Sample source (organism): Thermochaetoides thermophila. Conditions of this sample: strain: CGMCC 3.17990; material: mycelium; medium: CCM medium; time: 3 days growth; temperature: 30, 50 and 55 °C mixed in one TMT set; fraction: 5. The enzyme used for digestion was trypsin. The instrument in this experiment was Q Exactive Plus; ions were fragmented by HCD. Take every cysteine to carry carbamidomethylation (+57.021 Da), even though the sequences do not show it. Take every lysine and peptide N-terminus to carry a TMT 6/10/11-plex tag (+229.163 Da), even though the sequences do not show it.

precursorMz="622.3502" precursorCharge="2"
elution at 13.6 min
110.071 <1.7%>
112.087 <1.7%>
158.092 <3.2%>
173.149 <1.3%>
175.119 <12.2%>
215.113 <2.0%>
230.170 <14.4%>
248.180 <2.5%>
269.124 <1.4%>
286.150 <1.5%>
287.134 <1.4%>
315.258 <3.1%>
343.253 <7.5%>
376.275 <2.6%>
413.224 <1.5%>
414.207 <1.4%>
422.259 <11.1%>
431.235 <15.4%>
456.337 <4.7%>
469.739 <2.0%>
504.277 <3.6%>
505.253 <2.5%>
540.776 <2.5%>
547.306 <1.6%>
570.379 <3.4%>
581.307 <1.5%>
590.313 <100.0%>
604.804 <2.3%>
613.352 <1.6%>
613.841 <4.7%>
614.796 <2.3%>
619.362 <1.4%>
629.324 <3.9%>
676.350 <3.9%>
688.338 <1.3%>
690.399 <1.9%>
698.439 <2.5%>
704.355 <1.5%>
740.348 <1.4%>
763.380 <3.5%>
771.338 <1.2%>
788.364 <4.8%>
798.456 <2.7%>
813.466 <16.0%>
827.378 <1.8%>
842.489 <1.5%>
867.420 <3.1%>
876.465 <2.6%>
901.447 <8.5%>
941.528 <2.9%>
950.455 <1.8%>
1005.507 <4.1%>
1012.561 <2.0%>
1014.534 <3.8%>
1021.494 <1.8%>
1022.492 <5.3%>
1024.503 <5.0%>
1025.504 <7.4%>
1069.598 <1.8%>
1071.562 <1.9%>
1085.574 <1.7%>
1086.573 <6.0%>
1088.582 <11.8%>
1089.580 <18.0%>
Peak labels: 175.119 -> y1, 431.235 -> y4, 788.364 -> y7, 901.447 -> y8, 343.253 -> b1, 456.337 -> b2, 570.379 -> b3, 698.439 -> b4, 813.466 -> b5, 941.528 -> b6, 1012.561 -> b7, 158.092 -> y1-NH3, 215.113 -> y2-NH3, 286.150 -> y3-NH3, 413.224 -> y4-H2O, 414.207 -> y4-NH3, 771.338 -> y7-NH3, 315.258 -> a1, 613.841 -> precursor-NH3²⁺, 112.087 -> immonium R-NH3, 230.170 -> whole tag
First choice: LLNQDQAGR
Estimated probability: 0.99
Close rivals: none
Modifications: only the fixed ones
Mass error: -2.0 ppm
Explained intensity: 32%
Bond coverage: 8 of 8
Source protein: Putative mRNA decapping protein (CTHT_0038110, G0S8A3)
Location: 19-27
Species: Chaetomium thermophilum
Precursor neutral mass: 1242.686 Da
Residues whose order the peaks leave open: none